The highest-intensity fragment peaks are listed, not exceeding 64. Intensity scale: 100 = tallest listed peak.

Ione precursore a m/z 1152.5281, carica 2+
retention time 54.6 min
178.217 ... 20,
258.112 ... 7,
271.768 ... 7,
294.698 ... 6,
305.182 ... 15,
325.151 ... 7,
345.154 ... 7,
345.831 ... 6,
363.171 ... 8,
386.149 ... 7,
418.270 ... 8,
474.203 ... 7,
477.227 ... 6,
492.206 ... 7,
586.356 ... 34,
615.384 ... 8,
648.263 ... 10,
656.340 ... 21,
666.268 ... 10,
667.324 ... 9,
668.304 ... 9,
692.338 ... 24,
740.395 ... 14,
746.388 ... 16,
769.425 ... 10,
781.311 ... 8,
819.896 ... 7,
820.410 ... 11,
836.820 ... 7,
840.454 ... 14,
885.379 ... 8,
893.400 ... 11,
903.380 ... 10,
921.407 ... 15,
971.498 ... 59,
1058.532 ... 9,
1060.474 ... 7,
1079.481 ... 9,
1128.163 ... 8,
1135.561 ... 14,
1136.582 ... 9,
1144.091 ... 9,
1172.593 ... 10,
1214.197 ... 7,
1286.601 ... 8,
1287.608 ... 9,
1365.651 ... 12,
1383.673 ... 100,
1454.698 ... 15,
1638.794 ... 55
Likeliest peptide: SSSFGAEPSAPGGGGSPGAC[Carbamidomethyl]PALGTK
Chance of being right: 0.90
Modifications: carbamidomethylation on C20; Chemical formula: C96H150N28O36S; Calculated mass: 2303.0488 Da; Precursor mass error: -3.1 ppm; Bonds covered: 9 of 25; Observed mass: 2303.042 Da
Ion assignments:
305.18 → y3
418.27 → y4
586.36 → y6
746.39 → y7
971.50 → y10
1058.53 → y11
1383.67 → y16
692.34 → y16(2+)
1454.70 → y17
1638.79 → y19
819.90 → y19(2+)
666.27 → b7
921.41 → b10
1365.65 → y16-H2O
648.26 → b7-H2O
903.38 → b10-H2O
893.40 → a10
386.15 → PGAC[Carbamidomethyl] internal

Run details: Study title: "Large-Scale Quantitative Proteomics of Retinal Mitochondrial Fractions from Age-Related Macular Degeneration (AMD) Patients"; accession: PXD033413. Origin (species): Homo sapiens. Conditions of this sample: material: retinal pigment epithelium, organelle-enriched fraction; clinical group: early AMD (Minnesota Grading System stage 2). Protein digestion was performed with trypsin. Spectrometer: Orbitrap Fusion Lumos.